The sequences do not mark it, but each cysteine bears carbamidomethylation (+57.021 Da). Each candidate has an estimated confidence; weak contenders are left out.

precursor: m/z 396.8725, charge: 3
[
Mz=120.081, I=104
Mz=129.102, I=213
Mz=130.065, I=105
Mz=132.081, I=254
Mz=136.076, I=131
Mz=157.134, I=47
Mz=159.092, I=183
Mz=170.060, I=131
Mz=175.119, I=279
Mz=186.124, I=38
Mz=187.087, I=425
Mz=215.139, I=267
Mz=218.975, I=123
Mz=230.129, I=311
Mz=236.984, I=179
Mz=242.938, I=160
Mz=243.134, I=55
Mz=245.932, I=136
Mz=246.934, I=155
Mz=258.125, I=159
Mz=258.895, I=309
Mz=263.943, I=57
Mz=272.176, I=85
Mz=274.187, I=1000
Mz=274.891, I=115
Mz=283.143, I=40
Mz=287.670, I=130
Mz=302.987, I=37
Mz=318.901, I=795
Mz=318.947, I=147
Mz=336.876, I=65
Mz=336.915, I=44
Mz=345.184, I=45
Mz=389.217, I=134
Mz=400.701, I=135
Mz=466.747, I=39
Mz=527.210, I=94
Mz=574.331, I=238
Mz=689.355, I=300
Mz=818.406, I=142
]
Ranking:
1. AWLEDGKDVR - 99%
PTMs: none
Calculated monoisotopic mass: 1187.5935 Da
Mass error: +1.8 ppm
Backbone bonds with an ion: 7 of 9
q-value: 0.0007
Species: Arabidopsis thaliana
Measured neutral mass: 1187.596 Da
Marked peaks:
159.092  Imm-W
175.119  y1
186.124  int(GK)
215.139  int(LE-CO)
230.129  a2
243.134  int(LE)
258.125  b2
274.187  y2
287.670  y5^2
345.184  y6^2
389.217  y3
400.701  b7^2
574.331  y5
689.355  y6
818.406  y7

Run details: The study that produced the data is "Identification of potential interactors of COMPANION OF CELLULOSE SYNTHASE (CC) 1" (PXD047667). This one is from Arabidopsis thaliana. Experimental condition: material: seedlings; time: 10 days growth; medium: liquid half-strength Murashige and Skoog with 1% sucrose; extract: microsomal fraction, anti-GFP immunoprecipitation. Cleavage enzyme: trypsin. Fragmentation was carried out by HCD, with Q Exactive HF as the instrument.